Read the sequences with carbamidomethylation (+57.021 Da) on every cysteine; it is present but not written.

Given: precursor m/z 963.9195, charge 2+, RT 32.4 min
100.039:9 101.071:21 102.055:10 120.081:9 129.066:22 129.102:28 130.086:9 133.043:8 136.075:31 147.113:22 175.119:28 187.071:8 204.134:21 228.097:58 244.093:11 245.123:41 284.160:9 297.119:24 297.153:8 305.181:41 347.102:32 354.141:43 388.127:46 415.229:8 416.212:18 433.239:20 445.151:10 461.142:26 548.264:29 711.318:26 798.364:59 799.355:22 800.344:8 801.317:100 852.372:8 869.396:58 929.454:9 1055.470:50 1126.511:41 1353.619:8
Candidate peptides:
  (+42.01)-GQCGENLAWASYDQTGK (confidence 0.99)
Formula: C81H119N23O30S
Theoretical neutral mass: 1925.8214 Da
Mass error: +1.6 ppm
Share of listed intensity explained: 75%
Cleavages seen: 13 of 16
Organism: Homo sapiens
Precursor neutral mass: 1925.824 Da
Order taken from the database: E5-L7, S11-Y12
Identified fragments:
  100.04 b1
  101.07 Imm-Q
  102.06 Imm-E
  129.10 y1-18
  130.09 y1-17
  133.04 Imm-C(cam)
  136.08 Imm-Y
  147.11 y1
  187.07 GE internal
  204.13 y2
  228.10 b2
  244.09 EN internal
  305.18 y3
  347.10 CGE internal
  388.13 b3
  415.23 y4-18
  416.21 y4-17
  433.24 y4
  445.15 b4
  461.14 CGEN internal
  548.26 y5
  798.36 y7
  801.32 b7
  852.37 y8-17
  869.40 y8
  1055.47 y9
  1126.51 y10

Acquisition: Biological source: Homo sapiens. Experimental condition: run type: fraction series; material: post-mortem brain tissue; clinical group: dementia; fraction: ERLIC fraction 13. Proteins were subjected to digestion with trypsin. Frag. method: HCD.